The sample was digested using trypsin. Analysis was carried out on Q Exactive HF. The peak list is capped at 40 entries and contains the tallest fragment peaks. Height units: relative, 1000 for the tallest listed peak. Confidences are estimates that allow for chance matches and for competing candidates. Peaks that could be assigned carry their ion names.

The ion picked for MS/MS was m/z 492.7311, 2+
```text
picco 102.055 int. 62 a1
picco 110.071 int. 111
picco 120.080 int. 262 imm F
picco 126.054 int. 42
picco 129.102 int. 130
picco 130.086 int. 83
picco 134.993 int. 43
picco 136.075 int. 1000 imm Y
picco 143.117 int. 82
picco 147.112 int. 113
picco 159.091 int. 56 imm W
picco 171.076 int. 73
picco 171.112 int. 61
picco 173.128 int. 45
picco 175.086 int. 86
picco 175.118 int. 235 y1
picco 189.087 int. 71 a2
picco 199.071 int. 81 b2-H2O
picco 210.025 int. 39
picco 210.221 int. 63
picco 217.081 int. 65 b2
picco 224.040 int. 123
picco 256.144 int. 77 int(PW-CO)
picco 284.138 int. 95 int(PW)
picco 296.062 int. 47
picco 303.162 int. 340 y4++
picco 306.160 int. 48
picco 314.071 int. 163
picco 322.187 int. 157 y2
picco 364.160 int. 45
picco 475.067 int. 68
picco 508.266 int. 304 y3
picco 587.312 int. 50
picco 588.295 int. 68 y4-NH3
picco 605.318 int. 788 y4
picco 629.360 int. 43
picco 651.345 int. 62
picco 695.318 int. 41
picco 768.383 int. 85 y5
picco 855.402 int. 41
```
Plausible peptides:
1. ESYPWFR (0.99)
Chemical formula: C48H61N11O12; Monoisotopic mass: 983.4501 Da; Mass error: -2.5 ppm; Intensity explained: 69%; Backbone bonds with an ion: 5 of 6; Neutral mass: 983.448 Da